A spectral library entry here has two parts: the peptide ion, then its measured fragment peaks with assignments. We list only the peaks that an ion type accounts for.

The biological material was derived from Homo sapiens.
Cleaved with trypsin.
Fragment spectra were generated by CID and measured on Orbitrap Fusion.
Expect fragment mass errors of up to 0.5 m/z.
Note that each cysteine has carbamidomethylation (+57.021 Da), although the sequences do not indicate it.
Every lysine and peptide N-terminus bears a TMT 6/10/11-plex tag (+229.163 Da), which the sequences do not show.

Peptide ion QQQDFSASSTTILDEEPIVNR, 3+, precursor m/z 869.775
598.34: 522 [y(5)];
697.28: 261 [b(11)-17^2 or b(11)-18^2];
727.37: 167 [y(6)];
728.45: 60 [y(6) iso1];
753.63: 999 [b(12)-18^2];
762.41: 80 [b(12)^2];
819.30: 157 [b(13)^2];
856.12: 71 [y(7)];
857.78: 190 [y(16)-17^2 or y(16)-18^2];
963.13: 38 [b(6)];
971.16: 188 [y(8)];
972.20: 128 [y(8) iso1];
996.41: 61 [b(16)-18^2];
1005.72: 225 [b(16)^2];
1034.25: 115 [b(7)];
1035.18: 60 [b(7) iso1];
1084.19: 184 [y(9)];
1110.99: 134 [b(18)^2];
1121.15: 53 [b(8)];
1160.40: 280 [b(19)^2];
1197.39: 39 [y(10)];
1208.43: 38 [b(9)]
Estimated probability: 0.99